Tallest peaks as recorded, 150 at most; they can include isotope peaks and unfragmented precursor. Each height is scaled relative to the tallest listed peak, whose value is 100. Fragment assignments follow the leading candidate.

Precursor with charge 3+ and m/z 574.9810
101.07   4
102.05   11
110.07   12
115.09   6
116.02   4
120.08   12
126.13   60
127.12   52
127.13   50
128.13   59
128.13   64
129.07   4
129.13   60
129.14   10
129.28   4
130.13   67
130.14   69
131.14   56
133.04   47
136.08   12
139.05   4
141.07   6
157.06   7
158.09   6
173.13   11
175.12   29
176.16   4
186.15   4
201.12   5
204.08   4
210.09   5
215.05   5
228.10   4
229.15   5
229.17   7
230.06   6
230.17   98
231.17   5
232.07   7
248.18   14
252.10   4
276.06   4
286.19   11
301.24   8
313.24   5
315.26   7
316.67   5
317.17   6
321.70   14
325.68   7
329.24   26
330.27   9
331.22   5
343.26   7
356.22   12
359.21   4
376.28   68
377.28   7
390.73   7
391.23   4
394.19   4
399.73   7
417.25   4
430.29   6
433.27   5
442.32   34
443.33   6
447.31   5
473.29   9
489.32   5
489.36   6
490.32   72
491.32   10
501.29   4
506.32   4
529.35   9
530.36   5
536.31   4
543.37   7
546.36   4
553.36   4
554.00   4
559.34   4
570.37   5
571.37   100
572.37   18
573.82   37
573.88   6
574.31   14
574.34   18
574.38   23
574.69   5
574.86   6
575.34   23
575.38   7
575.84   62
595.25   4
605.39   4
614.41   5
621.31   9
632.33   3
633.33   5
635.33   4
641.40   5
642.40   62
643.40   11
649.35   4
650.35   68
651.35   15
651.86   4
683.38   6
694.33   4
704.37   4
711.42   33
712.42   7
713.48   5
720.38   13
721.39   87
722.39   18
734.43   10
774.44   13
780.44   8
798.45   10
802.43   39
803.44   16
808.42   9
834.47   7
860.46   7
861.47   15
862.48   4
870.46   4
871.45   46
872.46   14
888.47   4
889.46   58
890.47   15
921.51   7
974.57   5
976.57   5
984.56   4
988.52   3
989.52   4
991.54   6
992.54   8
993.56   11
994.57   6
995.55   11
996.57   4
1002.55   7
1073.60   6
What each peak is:
* 376.28 = y1
* 490.32 = y2
* 650.35 = y3
* 325.68 = y3++
* 721.39 = y4
* 834.47 = y5
* 921.51 = y6
* 329.24 = b1
* 442.32 = b2
* 571.37 = b3
* 642.40 = b4
* 802.43 = b5
* 889.46 = b6
* 1002.55 = b7
* 473.29 = y2-NH3
* 633.33 = y3-NH3
* 317.17 = y3-NH3++
* 553.36 = b3-H2O
* 871.45 = b6-H2O
* 301.24 = a1
* 543.37 = a3
* 614.41 = a4
* 774.44 = a5
* 861.47 = a6
* 173.13 = int SI-CO
* 201.12 = int SI
* 204.08 = int AC(+57.02)-CO
* 232.07 = int AC(+57.02)
* 102.05 = immonium E
* 133.04 = immonium C(cam)
* 230.17 = tag ion
* 126.13 = reporter ion
* 127.12 = reporter ion
* 127.13 = reporter ion
* 128.13 = reporter ion
* 128.13 = reporter ion
* 129.13 = reporter ion
* 129.14 = reporter ion
* 130.13 = reporter ion
* 130.14 = reporter ion
* 131.14 = reporter ion
* 231.17 = tag ion 13C
* 377.28 = y1 13C
* 443.33 = b2 13C
* 491.32 = y2 13C
* 572.37 = b3 13C
* 643.40 = b4 13C
* 651.35 = y3 13C
* 722.39 = y4 13C
* 803.44 = b5 13C
* 872.46 = b6-H2O 13C
* 890.47 = b6 13C
Putative peptide: (+229.16)-VLEAC(+57.02)SIAC(+57.02)NK(+229.16) [confident, 99%]
Precursor error: +0.1 ppm
Matched intensity: 67%
Protein: Serine hydroxymethyltransferase (Shmt1, Q6TXG7)
Position in protein: 573-583
Organism: Rattus norvegicus

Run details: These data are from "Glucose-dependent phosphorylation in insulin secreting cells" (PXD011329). The sample was sourced from Rattus norvegicus. Sample conditions: strain: INS-1E; material: cell lysate; medium: Krebs-Ringer bicarbonate HEPES buffer; multiplexed conditions: high glucose 16.7 mM and low glucose 2.5 mM at 5, 30 and 60 min. Cleavage enzyme: trypsin. Source instrument: LTQ Orbitrap Elite.